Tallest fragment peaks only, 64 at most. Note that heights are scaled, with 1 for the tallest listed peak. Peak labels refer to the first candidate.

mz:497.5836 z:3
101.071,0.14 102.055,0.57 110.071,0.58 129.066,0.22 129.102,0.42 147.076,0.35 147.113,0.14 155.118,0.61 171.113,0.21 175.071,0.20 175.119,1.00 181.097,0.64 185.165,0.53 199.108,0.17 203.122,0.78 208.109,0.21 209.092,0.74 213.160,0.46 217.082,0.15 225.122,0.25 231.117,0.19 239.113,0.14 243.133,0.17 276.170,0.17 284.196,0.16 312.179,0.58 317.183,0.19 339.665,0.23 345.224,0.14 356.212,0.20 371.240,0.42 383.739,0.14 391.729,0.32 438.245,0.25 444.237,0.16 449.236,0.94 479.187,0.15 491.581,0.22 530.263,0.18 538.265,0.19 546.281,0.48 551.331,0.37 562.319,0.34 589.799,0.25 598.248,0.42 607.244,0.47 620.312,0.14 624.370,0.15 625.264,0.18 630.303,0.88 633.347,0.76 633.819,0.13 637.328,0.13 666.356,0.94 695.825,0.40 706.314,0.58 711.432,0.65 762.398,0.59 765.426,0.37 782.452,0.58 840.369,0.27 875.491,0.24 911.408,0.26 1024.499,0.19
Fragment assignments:
ion	m/z
y1	175.119
y2	312.179
y3	449.236
y3(2+)	225.122
y4	562.319
y5	633.347
y5(2+)	317.183
y6	762.398
y7	875.491
y7(2+)	438.245
y9(2+)	546.281
y10(2+)	589.799
b2-H2O	208.109
b2-NH3	209.092
b6-H2O	598.248
b8-H2O	840.369
b9-H2O	911.408
b10-H2O	1024.499
a1	101.071
precursor-H2O(3+)	491.581
imm E	102.055
imm H	110.071
Best candidate: QPSSSELEALHHR - firm
PTMs: none
Molecular formula: C62H99N21O22
Share of listed intensity explained: 41%
Bond coverage: 9 of 12
Measured neutral mass: 1489.729 Da
Residues whose order the peaks leave open: Q1-S3, S5-E6
Further peaks fit a co-eluting peptide: VIAPKDPVR, 2+, precursor 497.81. Ions: b2 213.160, b3 284.196, y3 371.240, b6 624.370, y7 782.452

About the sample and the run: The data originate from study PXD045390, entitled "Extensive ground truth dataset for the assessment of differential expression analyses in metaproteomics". The proteins were cleaved with trypsin. For these measurements the instrument was Orbitrap Exploris 480 and fragmentation was done by HCD.